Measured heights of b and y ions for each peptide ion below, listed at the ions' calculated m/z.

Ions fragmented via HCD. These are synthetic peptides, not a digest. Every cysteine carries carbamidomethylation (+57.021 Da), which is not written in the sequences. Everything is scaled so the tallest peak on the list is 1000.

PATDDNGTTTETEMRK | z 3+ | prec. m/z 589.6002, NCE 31
147.1128, 80 y1; 169.0972, 630 b2; 270.1448, 140 b3; 303.2139, 80 y2; 332.6760, 170 y5(2+)
385.1718, 150 b4; 397.1973, 70 y6(2+); 434.2544, 340 y3; 447.7211, 230 y7(2+); 498.2449, 280 y8(2+)
500.1987, 300 b5; 548.7688, 80 y9(2+); 563.2970, 330 y4; 577.2795, 90 y10(2+); 614.2416, 50 b6
634.3010, 200 y11(2+); 664.3447, 1000 y5; 671.2631, 100 b7; 691.8145, 190 y12(2+); 749.3279, 270 y13(2+)
772.3108, 90 b8; 793.3873, 730 y6; 799.8517, 860 y14(2+); 835.3703, 750 y15(2+); 873.3585, 30 b9
894.4349, 930 y7; 995.4826, 760 y8; 1096.5303, 100 y9; 1153.5518, 100 y10

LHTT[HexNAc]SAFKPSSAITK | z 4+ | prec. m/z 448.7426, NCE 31
147.1128, 150 y1; 248.1605, 200 y2; 251.1503, 590 b2; 352.1979, 510 b3; 361.2445, 50 y3
416.2504, 50 y8(2+); 432.2816, 20 y4; 480.9242, 20 y12(3+); 519.3137, 50 y5; 525.3031, 50 y10(2+)
549.2859, 10 b14(3+); 568.8192, 80 y11(2+); 606.3457, 140 y6; 703.3985, 1000 y7; 831.4935, 80 y8
1049.5990, 10 y10; 1136.6310, 10 y11

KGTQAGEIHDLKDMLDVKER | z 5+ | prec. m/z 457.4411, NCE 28
175.1190, 100 y1; 186.1237, 40 b2; 208.1186, 50 b4(2+); 216.6319, 60 y3(2+); 243.6372, 40 b5(2+)
266.1661, 1000 y4(2+); 287.1714, 60 b3; 304.1616, 200 y2; 323.6796, 40 y5(2+); 378.5376, 30 y9(3+)
380.2216, 40 y6(2+); 415.2299, 230 b4; 416.2323, 350 y10(3+); 432.2565, 310 y3; 445.7419, 100 y7(2+)
454.5746, 10 y11(3+); 461.7407, 40 b9(2+); 465.2405, 20 b13(3+); 486.2671, 40 b5; 500.2609, 360 y12(3+)
503.2553, 230 y8(2+); 519.2542, 250 b10(2+); 531.3250, 100 y4; 537.9556, 220 y13(3+); 543.2885, 50 b6
567.3028, 100 y9(2+); 575.7962, 20 b11(2+); 580.9698, 100 y14(3+); 584.9577, 150 b16(3+); 599.9770, 600 y15(3+)
623.6560, 160 y16(3+); 623.8448, 50 y10(2+); 646.3519, 160 y5; 660.6788, 50 b18(3+); 672.3311, 80 b7
681.3583, 110 y11(2+); 697.3572, 20 b13(2+); 749.8878, 100 y12(2+); 759.4359, 70 y6; 785.4152, 40 b8
890.4764, 30 y7; 1005.5034, 20 y8

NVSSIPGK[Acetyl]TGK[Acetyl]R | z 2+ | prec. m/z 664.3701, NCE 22
214.1186, 130 b2; 301.1506, 30 b3; 388.1827, 50 b4; 402.2459, 10 y3; 414.2403, 90 y7(2+)
470.7823, 10 y8(2+); 501.2667, 100 b5; 503.2936, 30 y4; 557.8144, 60 y10(2+); 730.4206, 20 y6
825.4465, 10 b8; 827.4734, 1000 y7; 940.5574, 40 y8; 1027.5895, 50 y9; 1114.6215, 140 y10

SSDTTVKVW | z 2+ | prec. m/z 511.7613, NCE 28
175.0713, 940 b2; 205.0972, 830 y1; 290.0983, 360 b3; 304.1656, 340 y2; 316.6920, 20 y5(2+)
367.2158, 50 y6(2+); 391.1460, 320 b4; 409.7163, 20 b8(2+); 424.7292, 20 y7(2+); 432.2605, 600 y3
468.2453, 20 y8(2+); 492.1936, 100 b5; 531.3289, 570 y4; 591.2620, 160 b6; 632.3766, 880 y5
719.3570, 90 b7; 733.4243, 690 y6; 818.4254, 800 b8; 848.4512, 1000 y7; 935.4833, 110 y8